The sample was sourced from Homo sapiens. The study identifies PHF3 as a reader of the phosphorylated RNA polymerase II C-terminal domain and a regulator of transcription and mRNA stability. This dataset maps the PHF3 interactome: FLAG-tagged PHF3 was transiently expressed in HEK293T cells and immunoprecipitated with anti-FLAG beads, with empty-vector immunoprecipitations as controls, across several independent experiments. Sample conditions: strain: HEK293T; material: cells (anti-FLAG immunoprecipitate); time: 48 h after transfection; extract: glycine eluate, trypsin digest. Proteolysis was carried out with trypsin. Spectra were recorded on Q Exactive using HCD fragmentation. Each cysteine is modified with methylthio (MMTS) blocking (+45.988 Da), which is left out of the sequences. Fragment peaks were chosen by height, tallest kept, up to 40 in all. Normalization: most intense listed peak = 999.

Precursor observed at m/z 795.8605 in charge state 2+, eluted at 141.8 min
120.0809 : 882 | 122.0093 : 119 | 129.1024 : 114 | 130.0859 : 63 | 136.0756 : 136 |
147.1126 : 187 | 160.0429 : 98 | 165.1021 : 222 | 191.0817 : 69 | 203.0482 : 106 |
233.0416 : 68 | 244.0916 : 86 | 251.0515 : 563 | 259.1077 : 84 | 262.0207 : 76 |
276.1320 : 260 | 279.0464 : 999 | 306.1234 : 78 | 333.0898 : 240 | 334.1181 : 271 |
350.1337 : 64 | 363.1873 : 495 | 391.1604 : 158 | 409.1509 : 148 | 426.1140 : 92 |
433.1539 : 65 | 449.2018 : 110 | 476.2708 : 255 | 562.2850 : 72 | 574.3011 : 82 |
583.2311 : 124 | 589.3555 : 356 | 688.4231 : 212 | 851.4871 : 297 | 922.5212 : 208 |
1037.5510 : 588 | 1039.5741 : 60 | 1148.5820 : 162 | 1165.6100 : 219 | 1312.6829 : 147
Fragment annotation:
mz,ion
120.0809,immonium F
122.0093,a1
129.1024,y1-H2O
130.0859,y1-NH3
136.0756,immonium Y
147.1126,y1
244.0916,int(QD)
251.0515,a2
276.1320,int(FQ)
279.0464,b2
350.1337,int(DAY)
363.1873,y3
391.1604,int(FQD)
426.1140,b3
449.2018,int(DAYV)
476.2708,y4
574.3011,y10-H2O^2+
589.3555,y5
688.4231,y6
851.4871,y7
922.5212,y8
1037.5510,y9
1148.5820,y10-NH3
1165.6100,y10
1312.6829,y11
Hits: {"CEFQDAYVLLSEK": "near certain, 99%"}
Molecular formula: C70H107N15O23S2 | Theoretical neutral mass: 1589.7106 Da | Precursor error: -2.6 ppm | Cleavages seen: 10 of 12 | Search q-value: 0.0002 | Species: Homo sapiens | Measured neutral mass: 1589.706 Da | Order not shown by the fragments: C1-E2, S11-E12